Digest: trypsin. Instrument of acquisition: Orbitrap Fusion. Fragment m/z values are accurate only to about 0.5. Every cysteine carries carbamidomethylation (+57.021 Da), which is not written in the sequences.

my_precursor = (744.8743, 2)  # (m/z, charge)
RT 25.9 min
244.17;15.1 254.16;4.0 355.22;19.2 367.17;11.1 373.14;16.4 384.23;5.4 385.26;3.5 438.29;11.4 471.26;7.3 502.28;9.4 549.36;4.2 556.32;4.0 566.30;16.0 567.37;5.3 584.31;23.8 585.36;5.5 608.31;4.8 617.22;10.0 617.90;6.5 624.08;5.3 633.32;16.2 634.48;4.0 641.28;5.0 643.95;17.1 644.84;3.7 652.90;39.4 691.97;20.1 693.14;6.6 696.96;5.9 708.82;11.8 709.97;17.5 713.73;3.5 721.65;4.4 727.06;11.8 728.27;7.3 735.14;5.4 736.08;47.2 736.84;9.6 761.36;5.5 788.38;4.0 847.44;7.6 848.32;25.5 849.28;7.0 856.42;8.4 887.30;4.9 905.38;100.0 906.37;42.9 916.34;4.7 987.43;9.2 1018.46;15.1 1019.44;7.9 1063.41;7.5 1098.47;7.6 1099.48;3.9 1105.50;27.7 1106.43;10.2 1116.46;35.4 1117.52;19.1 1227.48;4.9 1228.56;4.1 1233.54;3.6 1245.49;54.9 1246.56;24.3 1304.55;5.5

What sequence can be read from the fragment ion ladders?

The 2+ precursor at m/z 744.8743 corresponds to a neutral mass of 1487.734 Da.

y series, read from the C-terminus, starting from water plus a proton (19.018):
y2 244.17: +225.15 = maybe K/Q + P; order not shown
y3 373.14: +128.97 = E
y4 502.28: +129.14 = E
y5 633.32: +131.04 = M
y6 761.36: +128.04 = K/Q
y7 848.32: +86.96 = S
y8 905.38: +57.06 = G
y9 1018.46: +113.08 = L/I
y10 1105.50: +87.04 = S
y11 1233.54: +128.04 = K/Q
y12 1304.55: +71.01 = A
Mass difference, last y ion to MH+: 184.19 = maybe A + L/I, or P + S; order not shown

b ions: N-terminus first, starting mass one proton (1.007):
b ion 384.23: +383.22 = a gap that this step does not resolve
b ion 471.26: +87.03 = S
b ion 584.31: +113.05 = L/I
b ion 641.28: +56.97 = G
b ion 856.42: +215.14 = maybe K/Q + S, or N + T; order not shown
b ion 987.43: +131.01 = M
b ion 1116.46: +129.03 = E
b ion 1245.49: +129.03 = E
Step from the last b ion to MH+ less water: 225.24 = maybe K/Q + P; order not shown

That gives {184.19}A(K/Q)SLGS(K/Q)MEE{225.15}; these steps do not settle the rest. L stands for leucine or isoleucine, which have the same mass.

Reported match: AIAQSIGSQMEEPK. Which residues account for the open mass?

The gap of 184.19 is AI, calculated 184.121.
The gap of 225.15 is PK, calculated 225.148.
Its calculated mass is 1487.729 Da, and the precursor gives 1487.734.

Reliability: 99%
Peak identities:
- 244.17: y2
- 373.14: y3
- 502.28: y4
- 633.32: y5
- 761.36: y6
- 848.32: y7
- 905.38: y8
- 1018.46: y9
- 1105.50: y10
- 1233.54: y11
- 617.22: y11++
- 1304.55: y12
- 652.90: y12++
- 384.23: b4
- 471.26: b5
- 584.31: b6
- 641.28: b7
- 856.42: b9
- 987.43: b10
- 1116.46: b11
- 1245.49: b12
- 355.22: y3-H2O
- 887.30: y8-H2O
- 608.31: y11-H2O++
- 643.95: y12-H2O++
- 367.17: b4-NH3
- 566.30: b6-H2O
- 1098.47: b11-H2O
- 1227.48: b12-H2O
- 556.32: a6
- 736.08: p-H2O++
- 585.36: b6 isotope
- 634.48: y5 isotope
- 849.28: y7 isotope
- 906.37: y8 isotope
- 1019.44: y9 isotope
- 1106.43: y10 isotope
- 1117.52: b11 isotope
- 1246.56: b12 isotope